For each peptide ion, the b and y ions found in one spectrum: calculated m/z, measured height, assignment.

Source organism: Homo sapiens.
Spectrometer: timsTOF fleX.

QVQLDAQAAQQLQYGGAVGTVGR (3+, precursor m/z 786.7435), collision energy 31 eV
432.257 374 y4+
469.277 268 b4+
489.278 536 y5+
584.304 46 b5+
588.346 453 y6+
589.320 324 y12++
655.341 301 b6+
659.383 250 y7+
716.405 120 y8+
773.426 999 y9+
783.400 250 b7+
788.416 301 y16++
854.437 203 b8+
925.474 139 b9+
936.490 217 y10+
945.477 120 y19++
1053.532 180 b10+
1064.548 361 y11+
1177.632 46 y12+
1181.591 148 b11+

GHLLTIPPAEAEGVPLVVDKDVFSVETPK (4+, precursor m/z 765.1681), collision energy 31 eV
515.290 520 b10++
522.303 487 b5+
550.809 593 b11++
615.330 414 b12++
632.825 634 y11++
635.388 162 b6+
693.375 739 b14++
732.440 73 b7+
836.961 820 y15++
886.496 463 y16++
900.530 390 b9+
915.006 487 y17++
979.528 999 y18++
1015.046 439 y19++
1079.568 658 y20++
1163.612 390 y22++

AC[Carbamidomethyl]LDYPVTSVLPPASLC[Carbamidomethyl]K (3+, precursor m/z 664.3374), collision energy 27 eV
345.159 939 b3+
386.705 769 y7++
623.249 529 b5+
684.881 579 y13++
772.402 999 y7+
885.486 859 y8+
1219.603 400 b11+

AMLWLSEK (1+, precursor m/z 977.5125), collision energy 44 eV
363.187 839 y3+
476.271 759 y4+
502.248 146 b4+
615.332 853 b5+
662.351 519 y5+
702.364 999 b6+
775.435 693 y6+
831.407 506 b7+

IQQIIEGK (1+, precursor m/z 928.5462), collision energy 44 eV
483.293 434 b4+
596.377 434 b5+
687.404 360 y6+
725.419 999 b6+
782.441 237 b7+

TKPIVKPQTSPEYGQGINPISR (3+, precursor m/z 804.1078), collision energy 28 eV
667.450 444 b6+
827.944 999 b15++
892.561 101 b8+
941.516 333 y9+
1091.087 626 y20++

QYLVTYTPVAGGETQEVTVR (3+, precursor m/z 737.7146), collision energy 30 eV
375.235 413 y3+
416.730 586 y7++
474.303 180 y4+
504.282 120 b4+
573.791 622 y11++
603.346 461 y5+
605.329 263 b5+
671.852 999 y13++
731.405 377 y6+
768.393 275 b6+
803.907 54 y15++
832.452 389 y7+
854.431 155 y16++
869.440 299 b7+
966.493 317 b8+
1018.516 215 y9+
1065.562 174 b9+
1075.538 317 y10+
1146.575 281 y11+
1379.684 335 b13+

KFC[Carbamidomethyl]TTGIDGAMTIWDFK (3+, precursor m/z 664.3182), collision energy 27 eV
409.208 476 y3+
436.201 268 b3+
470.733 565 y7++
490.729 654 b9++
526.247 262 b10++
537.249 375 b4+
591.768 71 b11++
595.287 999 y4+
638.297 333 b5+
642.292 422 b12++
695.318 565 b6+
698.834 416 b13++
708.372 357 y5+
808.402 161 b7+
809.419 238 y6+
923.429 380 b8+
940.460 208 y7+
980.451 172 b9+
1051.488 54 b10+
1068.518 149 y9+
1182.528 83 b11+
1183.545 54 y10+
1283.576 202 b12+